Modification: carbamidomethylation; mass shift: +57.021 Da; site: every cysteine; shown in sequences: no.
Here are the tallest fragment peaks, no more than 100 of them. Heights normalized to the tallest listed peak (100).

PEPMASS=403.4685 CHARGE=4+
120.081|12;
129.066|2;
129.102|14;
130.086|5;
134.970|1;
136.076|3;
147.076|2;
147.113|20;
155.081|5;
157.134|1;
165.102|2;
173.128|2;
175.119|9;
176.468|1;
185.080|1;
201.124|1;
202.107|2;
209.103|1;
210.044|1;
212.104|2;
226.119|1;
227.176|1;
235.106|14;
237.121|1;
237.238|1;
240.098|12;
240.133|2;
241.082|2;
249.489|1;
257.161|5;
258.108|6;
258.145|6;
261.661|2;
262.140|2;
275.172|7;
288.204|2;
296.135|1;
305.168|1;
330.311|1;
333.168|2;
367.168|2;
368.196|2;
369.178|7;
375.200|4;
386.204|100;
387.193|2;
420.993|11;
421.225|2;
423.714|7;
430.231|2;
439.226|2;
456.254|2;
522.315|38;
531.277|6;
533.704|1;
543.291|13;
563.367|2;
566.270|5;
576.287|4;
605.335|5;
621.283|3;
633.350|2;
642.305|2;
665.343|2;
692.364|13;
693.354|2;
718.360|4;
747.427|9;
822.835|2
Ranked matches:
1. QAVSAHAAQPQPHLR (prob. 90%)
Modified residues: none; Bond coverage: 6 of 14; Protein match: Oxysterol-binding protein 1 isoform X1 (LOC113496964, A0A7E5VVM3); Residues the ladder does not order: Q1-S4, A5-A7, A8-Q9, P10-Q11, P12-H13
Labelled peaks: 175.12: y(1) +R, 288.20: y(2) +L, 522.32: y(4) +PH, 261.66: y(4)(2+), 747.43: y(6) +PQ, 386.20: b(4), 665.34: b(7) +AHA, 333.17: b(7)(2+), 633.35: y(5)-NH3, 368.20: b(4)-H2O, 369.18: b(4)-NH3, 439.23: b(5)-H2O, 576.29: b(6)-H2O, 718.36: b(8)-H2O, 423.71: b(9)-H2O(2+), 209.10: internal AH, 226.12: internal QP, 240.13: internal AVS-H2O, 258.15: internal AVS, 296.14: internal SAH

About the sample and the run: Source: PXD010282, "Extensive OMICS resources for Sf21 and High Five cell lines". The study covers Spodoptera frugiperda and Trichoplusia ni. Sample details: strain: High Five; material: cells; extract: tryptic peptides, high pH reversed-phase prefractionated; method: MaxQuant Andromeda peak list, HCD FTMS. Cleaved with trypsin. Charge deconvolution was applied to those fragments whose charge was readable.